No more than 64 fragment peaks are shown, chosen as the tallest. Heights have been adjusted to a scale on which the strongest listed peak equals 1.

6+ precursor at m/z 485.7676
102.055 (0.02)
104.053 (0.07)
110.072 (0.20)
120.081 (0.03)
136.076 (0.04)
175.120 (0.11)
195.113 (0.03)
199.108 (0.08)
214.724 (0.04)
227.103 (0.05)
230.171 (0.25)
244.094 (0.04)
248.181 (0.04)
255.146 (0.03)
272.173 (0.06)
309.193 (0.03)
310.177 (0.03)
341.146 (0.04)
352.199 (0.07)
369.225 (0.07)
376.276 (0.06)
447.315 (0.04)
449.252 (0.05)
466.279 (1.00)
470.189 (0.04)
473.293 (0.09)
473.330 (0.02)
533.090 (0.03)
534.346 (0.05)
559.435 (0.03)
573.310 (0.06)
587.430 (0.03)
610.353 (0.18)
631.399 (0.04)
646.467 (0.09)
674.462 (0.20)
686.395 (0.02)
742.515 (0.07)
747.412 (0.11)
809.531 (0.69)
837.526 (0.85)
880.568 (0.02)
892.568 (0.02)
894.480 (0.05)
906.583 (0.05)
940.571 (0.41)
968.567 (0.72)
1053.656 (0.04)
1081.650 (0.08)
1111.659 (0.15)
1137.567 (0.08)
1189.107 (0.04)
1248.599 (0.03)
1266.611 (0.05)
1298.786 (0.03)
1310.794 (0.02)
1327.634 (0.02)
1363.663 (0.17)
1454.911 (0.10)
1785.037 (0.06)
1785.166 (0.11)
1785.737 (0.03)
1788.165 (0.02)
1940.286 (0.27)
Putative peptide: (+229.16)-K(+229.16)SYMIPENEFHHK(+229.16)DPPPR
Est. probability: 99%
Competing matches: n/a
Theoretical neutral mass: 2908.5627 Da
Error: -0.2 ppm
Intensity explained: 76%
Bonds covered: 9 of 17
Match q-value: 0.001
Taxon: Homo sapiens
Order taken from the database: P6-D14
Assigned peaks: 175.120 [y1]; 272.173 [y2]; 369.225 [y3]; 466.279 [y4]; 587.430 [b1]; 674.462 [b2]; 837.526 [b3]; 968.567 [b4]; 1081.650 [b5]; 255.146 [y2-NH3]; 352.199 [y3-NH3]; 449.252 [y4-NH3]; 559.435 [a1]; 646.467 [a2]; 809.531 [a3]; 940.571 [a4]; 1053.656 [a5]; 195.113 [internal PP]; 199.108 [internal PE-CO]; 227.103 [internal PE]; 244.094 [internal EN]; 341.146 [internal PEN]; 470.189 [internal PENE]; 473.293 [internal K(+229.16)D]; 610.353 [internal HK(+229.16)D]; 747.412 [internal HHK(+229.16)D]; 102.055 [imm. E]; 104.053 [imm. M]; 110.072 [imm. H]; 120.081 [imm. F]; 136.076 [imm. Y]; 230.171 [cleaved tag]

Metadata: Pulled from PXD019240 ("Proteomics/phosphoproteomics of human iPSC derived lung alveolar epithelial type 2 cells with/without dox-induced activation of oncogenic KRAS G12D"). In terms of species, the sample is from Homo sapiens. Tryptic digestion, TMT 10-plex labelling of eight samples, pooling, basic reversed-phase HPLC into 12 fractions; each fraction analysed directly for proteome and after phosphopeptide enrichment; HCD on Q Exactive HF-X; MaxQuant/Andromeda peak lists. Proteins were subjected to digestion with trypsin. The experiment used Q Exactive HF-X as its mass spectrometer. Fragments with a clear isotope pattern were recalculated as singly charged ions.